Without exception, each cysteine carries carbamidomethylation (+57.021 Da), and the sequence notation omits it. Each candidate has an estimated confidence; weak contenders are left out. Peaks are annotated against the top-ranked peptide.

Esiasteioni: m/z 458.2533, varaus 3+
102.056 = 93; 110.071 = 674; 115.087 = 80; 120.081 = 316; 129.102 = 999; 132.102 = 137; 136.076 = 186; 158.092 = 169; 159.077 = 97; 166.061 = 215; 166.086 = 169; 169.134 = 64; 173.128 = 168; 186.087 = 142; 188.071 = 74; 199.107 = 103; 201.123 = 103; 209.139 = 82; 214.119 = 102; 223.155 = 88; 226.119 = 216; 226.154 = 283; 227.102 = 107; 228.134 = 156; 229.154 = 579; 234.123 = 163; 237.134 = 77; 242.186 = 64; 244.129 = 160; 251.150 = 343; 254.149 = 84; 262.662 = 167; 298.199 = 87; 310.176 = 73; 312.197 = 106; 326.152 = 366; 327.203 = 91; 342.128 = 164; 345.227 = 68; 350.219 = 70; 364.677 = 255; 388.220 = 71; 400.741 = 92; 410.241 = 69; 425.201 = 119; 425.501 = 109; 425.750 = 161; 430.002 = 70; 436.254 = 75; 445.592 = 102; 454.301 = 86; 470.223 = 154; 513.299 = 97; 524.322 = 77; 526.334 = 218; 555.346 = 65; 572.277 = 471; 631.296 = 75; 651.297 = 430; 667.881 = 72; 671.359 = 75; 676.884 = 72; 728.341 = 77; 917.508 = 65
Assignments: 310.176 (y2 +KY); 425.201 (y3 +D); 651.297 (y5 +PE); 326.152 (y5++); 186.087 (b2 +NA); 526.334 (b5 +LKV); 312.197 (b6++ +P); 410.241 (b4-NH3); 158.092 (a2); 102.056 (immonium E); 136.076 (immonium Y)
Best hit: NALKVPVPEDKY - 99%
Molecular formula: C63H101N15O19 | Calculated monoisotopic mass: 1371.7398 Da | Error: -1.3 ppm | Bonds covered: 6 of 11 | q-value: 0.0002 | Taxon: Homo sapiens | Neutral mass: 1371.738 Da

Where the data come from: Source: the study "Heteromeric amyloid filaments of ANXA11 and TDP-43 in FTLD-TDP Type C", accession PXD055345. Sample origin: Homo sapiens. Sample details: material: prefrontal cortex, sarkosyl-insoluble filament extract; clinical group: FTLD-TDP type C; extract: sarkosyl-insoluble, chymotrypsin digest; fraction: 2. Proteolysis was carried out with chymotrypsin. MS2 spectra: HCD, acquired on Q Exactive Plus.